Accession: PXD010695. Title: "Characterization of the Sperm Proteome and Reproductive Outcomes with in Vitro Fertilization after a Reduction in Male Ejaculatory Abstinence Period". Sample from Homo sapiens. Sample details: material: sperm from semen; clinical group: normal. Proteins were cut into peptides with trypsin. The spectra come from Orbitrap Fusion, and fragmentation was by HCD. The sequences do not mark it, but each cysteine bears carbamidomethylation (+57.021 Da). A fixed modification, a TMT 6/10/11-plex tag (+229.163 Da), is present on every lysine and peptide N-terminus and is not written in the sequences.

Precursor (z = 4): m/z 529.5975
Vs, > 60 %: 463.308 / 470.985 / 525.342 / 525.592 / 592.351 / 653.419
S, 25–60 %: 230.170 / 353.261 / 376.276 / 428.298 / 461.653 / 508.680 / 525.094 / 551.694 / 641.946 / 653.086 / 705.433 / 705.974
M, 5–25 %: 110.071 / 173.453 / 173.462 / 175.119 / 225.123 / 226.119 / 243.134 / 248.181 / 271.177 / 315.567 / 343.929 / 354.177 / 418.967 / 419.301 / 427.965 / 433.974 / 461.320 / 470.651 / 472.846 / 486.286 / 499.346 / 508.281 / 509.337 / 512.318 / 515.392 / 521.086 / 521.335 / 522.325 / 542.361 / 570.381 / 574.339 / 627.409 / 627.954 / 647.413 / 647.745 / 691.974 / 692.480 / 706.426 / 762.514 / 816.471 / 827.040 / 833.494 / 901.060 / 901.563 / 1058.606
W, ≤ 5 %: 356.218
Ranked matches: {"KKIPQQLESK": "very strong, 99%"}
Modifications: only the fixed ones
Molecular formula: C85[13C]16H175N19[15N]4O24
Explained intensity: 65%
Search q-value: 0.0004
Precursor neutral mass: 2114.361 Da
Peak assignments:
376.276,y1
463.308,y2
592.351,y3
705.433,y4
833.494,y5
1058.606,y7
472.846,b2++
315.567,b2+++
353.261,b3+++
641.946,b5++
428.298,b5+++
705.974,b6++
470.985,b6+++
762.514,b7++
508.680,b7+++
827.040,b8++
551.694,b8+++
574.339,y3-H2O
816.471,y5-NH3
525.094,p-H2O++++
525.342,p-NH3++++
225.123,int(LE-H2O)
226.119,int(PQ)
243.134,int(LE)
354.177,int(PQQ)
230.170,cleaved tag
525.592,p-NH3++++ isotope